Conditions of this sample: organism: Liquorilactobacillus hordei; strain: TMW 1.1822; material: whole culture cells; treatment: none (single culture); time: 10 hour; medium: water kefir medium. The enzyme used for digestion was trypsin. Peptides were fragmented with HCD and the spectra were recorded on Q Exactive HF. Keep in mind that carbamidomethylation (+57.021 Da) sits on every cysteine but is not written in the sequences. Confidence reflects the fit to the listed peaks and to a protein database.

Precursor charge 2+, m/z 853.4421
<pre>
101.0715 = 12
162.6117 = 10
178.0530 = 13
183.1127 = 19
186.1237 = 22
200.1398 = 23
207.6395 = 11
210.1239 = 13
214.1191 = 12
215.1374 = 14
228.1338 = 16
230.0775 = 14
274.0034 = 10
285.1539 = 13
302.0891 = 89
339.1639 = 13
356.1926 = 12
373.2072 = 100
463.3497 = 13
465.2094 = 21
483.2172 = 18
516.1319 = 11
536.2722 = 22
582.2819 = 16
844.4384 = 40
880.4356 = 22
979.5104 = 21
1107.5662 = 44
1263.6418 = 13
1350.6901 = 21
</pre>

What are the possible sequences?
QVQSGVQVTGSVYPEK, probability 0.99

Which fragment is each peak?
ion	m/z
a1	101.0715
a2	200.1398
b2-H2O	210.1239
b2	228.1338
internal-GVQ	285.1539
b3-NH3	339.1639
b3	356.1926
y3	373.2072
b5-NH3	483.2172
y4	536.2722
b6-NH3	582.2819
p-H2O++	844.4384
y8	880.4356
y9	979.5104
y10	1107.5662
y12	1263.6418
y13	1350.6901

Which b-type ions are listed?
b2 and b3.

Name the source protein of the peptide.
Phage capsid protein (BSQ49_05080, A0A3S6QTJ0, Liquorilactobacillus hordei), residues 219 to 234.

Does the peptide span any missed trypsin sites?
Count: 0.

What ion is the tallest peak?
Ion y3 is the peak at m/z 373.2072: the last 3 residues (PEK), charge 1+.